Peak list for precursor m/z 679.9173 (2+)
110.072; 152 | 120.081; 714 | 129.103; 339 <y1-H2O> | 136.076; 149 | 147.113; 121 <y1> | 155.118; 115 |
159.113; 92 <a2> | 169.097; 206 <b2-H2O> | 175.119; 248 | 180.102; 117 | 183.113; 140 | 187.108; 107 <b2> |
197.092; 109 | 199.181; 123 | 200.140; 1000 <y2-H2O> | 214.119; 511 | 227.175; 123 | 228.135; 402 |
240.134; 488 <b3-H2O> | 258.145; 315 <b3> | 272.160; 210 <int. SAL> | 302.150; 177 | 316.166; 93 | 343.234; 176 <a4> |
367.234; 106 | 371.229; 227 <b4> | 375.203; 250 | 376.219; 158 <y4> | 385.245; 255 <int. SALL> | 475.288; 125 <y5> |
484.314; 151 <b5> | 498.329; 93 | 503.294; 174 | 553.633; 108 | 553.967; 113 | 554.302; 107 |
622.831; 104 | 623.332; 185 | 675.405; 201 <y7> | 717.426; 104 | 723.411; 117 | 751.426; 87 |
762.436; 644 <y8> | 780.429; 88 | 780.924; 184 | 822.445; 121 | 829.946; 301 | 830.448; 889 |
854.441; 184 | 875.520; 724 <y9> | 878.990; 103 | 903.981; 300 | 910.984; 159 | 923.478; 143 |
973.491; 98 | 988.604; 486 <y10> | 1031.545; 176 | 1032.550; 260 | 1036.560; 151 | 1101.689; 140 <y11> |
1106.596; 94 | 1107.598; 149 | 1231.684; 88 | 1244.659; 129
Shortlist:
  VSALLLSSLVGTAK [99%]
Chemical formula: C61H111N15O19 | Theoretical neutral mass: 1357.8181 Da | Intensity explained: 43% | Backbone bonds with an ion: 9 of 13 | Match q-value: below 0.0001 | Protein match: rRNA biogenesis protein RRP5 (Rrp5, Q9VC94) | Residues: 841-854 | Measured neutral mass: 1357.820 Da

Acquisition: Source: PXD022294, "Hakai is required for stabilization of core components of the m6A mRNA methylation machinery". The sample was prepared from Drosophila melanogaster. Sample details: strain: S2R+; material: cells; genotype: control knockdown (lacZ dsRNA). Proteins were proteolysed with trypsin. MS instrument: Q Exactive Plus | fragmentation: HCD.